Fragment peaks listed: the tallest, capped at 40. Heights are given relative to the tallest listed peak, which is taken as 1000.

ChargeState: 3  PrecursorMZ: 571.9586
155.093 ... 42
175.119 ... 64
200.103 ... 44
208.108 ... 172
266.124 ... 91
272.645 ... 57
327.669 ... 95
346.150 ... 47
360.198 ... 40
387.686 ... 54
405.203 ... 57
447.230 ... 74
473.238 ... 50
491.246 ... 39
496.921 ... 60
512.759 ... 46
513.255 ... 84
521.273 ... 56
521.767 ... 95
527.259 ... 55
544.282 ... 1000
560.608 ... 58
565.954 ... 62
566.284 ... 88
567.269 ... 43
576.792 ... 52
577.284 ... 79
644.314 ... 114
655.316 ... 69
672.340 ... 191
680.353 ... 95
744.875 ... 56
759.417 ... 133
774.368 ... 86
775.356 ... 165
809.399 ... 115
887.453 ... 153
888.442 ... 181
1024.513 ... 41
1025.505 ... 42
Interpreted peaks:
- y1 +R, 175.119
- y4 +GGA, 360.198
- y5 +S, 447.230
- y6 +P, 544.282
- y6++, 272.645
- y7 +Q, 672.340
- y8 +H, 809.399
- y8++, 405.203
- y14++, 744.875
- y14+++, 496.921
- b9++, 521.767
- y7-NH3, 655.316
- y7-H2O++, 327.669
- b2-H2O, 208.108
- b3-NH3, 346.150
- b6-NH3, 644.314
- b7-H2O, 774.368
- b7-NH3, 775.356
- b7-H2O++, 387.686
- b8-H2O, 887.453
- b8-NH3, 888.442
- b9-H2O, 1024.513
- b9-NH3, 1025.505
- b9-H2O++, 512.759
- b9-NH3++, 513.255
- b10-NH3++, 577.284
- parent-H2O+++, 565.954
- parent-NH3+++, 566.284
- int AQ, 200.103
- int HQ, 266.124
Sequence: QPHAQVMIHQPSGGAR (almost certain, 99%)
Chemical formula: C72H116N26O21S
Monoisotopic mass: 1712.8529 Da
Intensity explained: 85%
Bonds covered: 7 of 15

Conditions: Organism of origin: Maribacter sp. MAR_2009_72. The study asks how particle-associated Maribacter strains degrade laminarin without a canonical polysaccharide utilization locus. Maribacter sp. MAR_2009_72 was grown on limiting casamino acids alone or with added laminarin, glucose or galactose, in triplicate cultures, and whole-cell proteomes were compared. Sample conditions: strain: MAR_2009_72 (DSM 29384); material: cells; medium: HaHa_100V with 0.3 g/L casamino acids; treatment: galactose; dose: 2 g/L; time: harvest at OD600 0.25. The proteins had been digested by trypsin. Recorded with HCD fragmentation (instrument: Q Exactive HF).